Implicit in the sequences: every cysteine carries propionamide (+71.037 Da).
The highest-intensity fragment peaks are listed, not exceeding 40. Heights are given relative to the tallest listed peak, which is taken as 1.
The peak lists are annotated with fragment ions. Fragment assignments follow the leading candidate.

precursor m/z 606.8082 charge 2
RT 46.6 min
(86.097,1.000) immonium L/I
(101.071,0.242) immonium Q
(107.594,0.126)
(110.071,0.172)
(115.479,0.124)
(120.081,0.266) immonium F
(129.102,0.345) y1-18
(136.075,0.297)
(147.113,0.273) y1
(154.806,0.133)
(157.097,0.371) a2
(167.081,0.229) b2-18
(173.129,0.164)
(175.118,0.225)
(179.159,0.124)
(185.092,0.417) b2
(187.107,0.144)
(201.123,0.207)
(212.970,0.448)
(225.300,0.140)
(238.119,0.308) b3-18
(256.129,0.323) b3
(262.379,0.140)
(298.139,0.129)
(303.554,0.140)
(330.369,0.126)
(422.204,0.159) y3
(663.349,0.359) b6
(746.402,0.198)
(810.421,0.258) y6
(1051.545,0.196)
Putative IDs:
#1 PSAFFLQM[+15.9949]QK - confident
PTMs: oxidation on M8; Elemental formula: C56H85N13O15S; Monoisotopic mass: 1211.6009 Da; Mass error: +0.8 ppm; Explained intensity: 58%; Bond coverage: 6 of 9; Protein: Cordon-bleu WH2 repeat protein like 1 (COBLL1, A0A3Q1NNE9); Precursor neutral mass: 1211.602 Da; Residues the ladder does not order: P1-S2, F5-L6, M8-Q9

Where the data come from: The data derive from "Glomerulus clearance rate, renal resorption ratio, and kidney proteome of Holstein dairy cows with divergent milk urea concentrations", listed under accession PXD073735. The sample analysed here came from Bos taurus. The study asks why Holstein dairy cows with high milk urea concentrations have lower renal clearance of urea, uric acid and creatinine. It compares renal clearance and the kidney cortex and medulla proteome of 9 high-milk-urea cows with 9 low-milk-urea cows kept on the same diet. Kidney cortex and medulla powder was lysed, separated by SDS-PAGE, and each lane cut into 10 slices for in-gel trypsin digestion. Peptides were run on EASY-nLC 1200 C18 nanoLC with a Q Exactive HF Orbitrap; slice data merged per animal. Experimental condition: strain: German Holstein; material: kidney cortex and medulla; medium: total mixed ration, 15% crude protein. For digestion, trypsin was used. Instrument for these spectra: Q Exactive HF.